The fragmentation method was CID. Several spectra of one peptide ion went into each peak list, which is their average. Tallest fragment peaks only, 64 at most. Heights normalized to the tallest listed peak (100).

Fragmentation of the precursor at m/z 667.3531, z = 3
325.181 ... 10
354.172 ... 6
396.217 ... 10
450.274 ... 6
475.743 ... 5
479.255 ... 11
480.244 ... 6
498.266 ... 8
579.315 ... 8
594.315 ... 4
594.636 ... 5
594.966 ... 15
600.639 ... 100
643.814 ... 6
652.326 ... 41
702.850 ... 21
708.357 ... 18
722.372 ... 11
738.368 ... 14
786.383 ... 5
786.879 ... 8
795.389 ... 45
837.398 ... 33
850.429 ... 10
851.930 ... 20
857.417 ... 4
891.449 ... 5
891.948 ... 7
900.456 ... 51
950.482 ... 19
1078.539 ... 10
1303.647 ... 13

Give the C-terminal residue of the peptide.
R (arginine).

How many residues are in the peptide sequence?
Peptide length = 17 residues.

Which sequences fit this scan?
#1 SLPLNATPQQLEEEFKR 99%

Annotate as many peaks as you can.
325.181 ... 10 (internal PLN)
354.172 ... 6 (internal PQQ)
396.217 ... 10 (internal PLNA)
450.274 ... 6 (y3+)
475.743 ... 5 (y7++)
479.255 ... 11 (?)
480.244 ... 6 (?)
498.266 ... 8 (?)
579.315 ... 8 (y4+)
594.315 ... 4 (internal PLNATP)
594.636 ... 5 (?)
594.966 ... 15 (?)
600.639 ... 100 (y15+++)
643.814 ... 6 (y10-NH3++)
652.326 ... 41 (y10++)
702.850 ... 21 (y11++)
708.357 ... 18 (y5+)
722.372 ... 11 (?)
738.368 ... 14 (y12++)
786.383 ... 5 (y13-H2O++)
786.879 ... 8 (y13-NH3++)
795.389 ... 45 (y13++)
837.398 ... 33 (y6+)
850.429 ... 10 (?)
851.930 ... 20 (y14++)
857.417 ... 4 (?)
891.449 ... 5 (y15-H2O++)
891.948 ... 7 (y15-NH3++)
900.456 ... 51 (y15++)
950.482 ... 19 (y7+)
1078.539 ... 10 (y8+)
1303.647 ... 13 (y10+)